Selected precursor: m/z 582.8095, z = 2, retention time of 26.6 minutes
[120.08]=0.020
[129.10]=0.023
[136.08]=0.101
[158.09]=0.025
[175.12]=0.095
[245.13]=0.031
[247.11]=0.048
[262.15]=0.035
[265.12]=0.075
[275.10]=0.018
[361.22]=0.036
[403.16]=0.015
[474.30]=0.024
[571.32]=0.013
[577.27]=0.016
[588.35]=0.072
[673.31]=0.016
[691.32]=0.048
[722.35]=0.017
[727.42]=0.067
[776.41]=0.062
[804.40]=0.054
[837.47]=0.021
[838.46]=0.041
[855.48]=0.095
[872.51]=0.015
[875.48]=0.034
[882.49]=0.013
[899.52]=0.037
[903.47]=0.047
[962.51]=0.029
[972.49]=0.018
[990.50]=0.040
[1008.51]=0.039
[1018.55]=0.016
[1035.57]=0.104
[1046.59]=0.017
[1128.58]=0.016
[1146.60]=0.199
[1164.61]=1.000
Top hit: EYQRNIVSR
Match confidence: 0.99
Modifications: none
Calculated mass: 1163.6047 Da
Protein match: Pleckstrin homology-like domain family B member 2 (PHLDB2, Q86SQ0)
Measured neutral mass: 1163.604 Da
Fragment assignments: [(175.12, "y1"), (262.15, "y2"), (361.22, "y3"), (474.30, "y4"), (588.35, "y5"), (872.51, "y7"), (1035.57, "y8"), (577.27, "b4"), (691.32, "b5"), (804.40, "b6"), (903.47, "b7"), (990.50, "b8"), (158.09, "y1-NH3"), (245.13, "y2-NH3"), (571.32, "y5-NH3"), (727.42, "y6-NH3"), (855.48, "y7-NH3"), (1018.55, "y8-NH3"), (275.10, "b2-H2O"), (403.16, "b3-H2O"), (673.31, "b5-H2O"), (972.49, "b8-H2O"), (265.12, "a2"), (776.41, "a6"), (875.48, "a7"), (962.51, "a8"), (1164.61, "prec"), (136.08, "Imm-Y")]

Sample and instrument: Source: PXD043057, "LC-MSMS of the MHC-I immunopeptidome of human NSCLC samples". This one is from Homo sapiens. Sample conditions: material: lung tumor tissue; clinical group: non-small cell lung carcinoma; extract: MHC class I immunoprecipitation (W6/32), eluted peptides. Data were acquired on peptides that had not been treated with a protease. Instrument used: orbitrap.